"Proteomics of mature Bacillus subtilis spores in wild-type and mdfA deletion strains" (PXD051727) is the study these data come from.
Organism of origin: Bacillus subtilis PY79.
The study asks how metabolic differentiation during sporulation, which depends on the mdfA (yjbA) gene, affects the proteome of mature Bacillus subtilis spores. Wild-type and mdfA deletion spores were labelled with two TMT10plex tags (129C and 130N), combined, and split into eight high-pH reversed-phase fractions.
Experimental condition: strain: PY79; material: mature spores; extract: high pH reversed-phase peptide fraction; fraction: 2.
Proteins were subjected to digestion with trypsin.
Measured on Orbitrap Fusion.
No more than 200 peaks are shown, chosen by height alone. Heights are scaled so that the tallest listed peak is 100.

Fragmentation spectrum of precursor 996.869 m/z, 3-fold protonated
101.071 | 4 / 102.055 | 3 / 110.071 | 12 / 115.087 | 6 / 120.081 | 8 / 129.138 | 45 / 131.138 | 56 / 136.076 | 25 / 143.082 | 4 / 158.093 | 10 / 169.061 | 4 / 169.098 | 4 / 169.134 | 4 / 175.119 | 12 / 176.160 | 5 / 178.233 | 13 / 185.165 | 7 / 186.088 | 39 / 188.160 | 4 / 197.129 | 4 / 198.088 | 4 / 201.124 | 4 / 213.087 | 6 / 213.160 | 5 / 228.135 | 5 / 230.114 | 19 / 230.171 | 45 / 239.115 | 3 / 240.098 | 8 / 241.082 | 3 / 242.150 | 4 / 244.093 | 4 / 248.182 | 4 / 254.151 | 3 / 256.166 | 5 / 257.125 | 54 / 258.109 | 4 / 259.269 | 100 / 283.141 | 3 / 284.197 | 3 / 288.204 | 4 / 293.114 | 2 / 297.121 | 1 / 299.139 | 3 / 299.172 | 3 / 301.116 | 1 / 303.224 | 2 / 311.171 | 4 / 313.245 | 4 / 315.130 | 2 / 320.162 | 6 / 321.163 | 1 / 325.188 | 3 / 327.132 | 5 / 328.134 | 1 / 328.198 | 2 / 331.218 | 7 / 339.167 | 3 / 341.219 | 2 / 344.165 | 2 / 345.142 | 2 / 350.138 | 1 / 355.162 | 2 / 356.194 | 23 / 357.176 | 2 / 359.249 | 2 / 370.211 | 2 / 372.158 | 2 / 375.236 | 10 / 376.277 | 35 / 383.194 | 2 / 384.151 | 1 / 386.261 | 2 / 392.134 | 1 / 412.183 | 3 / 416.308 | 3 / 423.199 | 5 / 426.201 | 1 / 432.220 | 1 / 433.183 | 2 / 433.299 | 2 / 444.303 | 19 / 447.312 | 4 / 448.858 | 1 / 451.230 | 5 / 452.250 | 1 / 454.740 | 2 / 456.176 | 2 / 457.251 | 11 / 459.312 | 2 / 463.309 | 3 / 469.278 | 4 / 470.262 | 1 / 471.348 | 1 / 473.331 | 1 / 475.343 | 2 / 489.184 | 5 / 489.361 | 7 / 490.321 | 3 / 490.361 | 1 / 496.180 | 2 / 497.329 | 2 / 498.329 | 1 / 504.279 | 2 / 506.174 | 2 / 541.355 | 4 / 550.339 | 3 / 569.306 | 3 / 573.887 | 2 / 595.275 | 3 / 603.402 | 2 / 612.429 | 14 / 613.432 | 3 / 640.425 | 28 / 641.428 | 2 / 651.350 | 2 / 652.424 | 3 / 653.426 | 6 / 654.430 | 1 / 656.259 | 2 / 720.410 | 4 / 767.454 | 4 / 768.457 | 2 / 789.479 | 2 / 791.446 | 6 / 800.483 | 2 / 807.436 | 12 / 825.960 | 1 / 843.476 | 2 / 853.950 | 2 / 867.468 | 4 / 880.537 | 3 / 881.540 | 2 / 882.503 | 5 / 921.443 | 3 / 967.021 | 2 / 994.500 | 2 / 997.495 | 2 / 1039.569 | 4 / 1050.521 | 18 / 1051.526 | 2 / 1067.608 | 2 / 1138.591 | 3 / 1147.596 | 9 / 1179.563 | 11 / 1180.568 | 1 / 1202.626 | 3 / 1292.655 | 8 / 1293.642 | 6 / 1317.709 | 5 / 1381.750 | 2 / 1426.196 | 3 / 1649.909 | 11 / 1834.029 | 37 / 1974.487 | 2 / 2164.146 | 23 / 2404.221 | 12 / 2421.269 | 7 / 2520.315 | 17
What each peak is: 101.071 Imm-Q, 102.055 Imm-E, 120.081 Imm-F, 129.138 reporter ion, 131.138 reporter ion, 158.093 a2, 169.061 b2-NH3, 175.119 y1, 186.088 b2, 230.171 intact tag, 239.115 b3-H2O, 240.098 b3-NH3, 242.150 AAV internal, 244.093 GAD internal, 257.125 b3, 258.109 ADA internal, 284.197 AVI internal, 288.204 y2, 301.116 GGEG internal, 315.130 GADA internal, 327.132 QES-H2O internal, 328.134 QES-H2O internal isotope, 328.198 a4, 339.167 b4-NH3, 341.219 IVQ internal, 345.142 QES internal, 356.194 b4, 357.176 VQE internal, 375.236 y3, 452.250 b5-NH3, 469.278 b5, 470.262 IVQE internal, 504.279 y4, 550.339 b6-H2O, 651.350 y5, 807.436 y7, 1050.521 y10, 1051.526 y10 isotope, 1138.591 y20-NH3++, 1179.563 y11, 1180.568 y11 isotope, 1202.626 y21-NH3++, 1292.655 y12, 1649.909 y13, 1834.029 y15, 2164.146 y19, 2404.221 y21-NH3, 2421.269 y21, 2520.315 y22
Call: NAAVIVQESGADALK(+229.16)LEGGEGVFESIR
Match confidence: secure, 99%
Modifications: a TMT 6/10/11-plex tag on K15
Chemical formula: C127[13C]4H215N34[15N]O44
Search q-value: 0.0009
Protein match: 3-methyl-2-oxobutanoate hydroxymethyltransferase (panB, A3F346)
Residues: 98-124
Order taken from the database: N1-A2, Q7-E8, S9-D12, A13-L14, G18-E20, G21-V22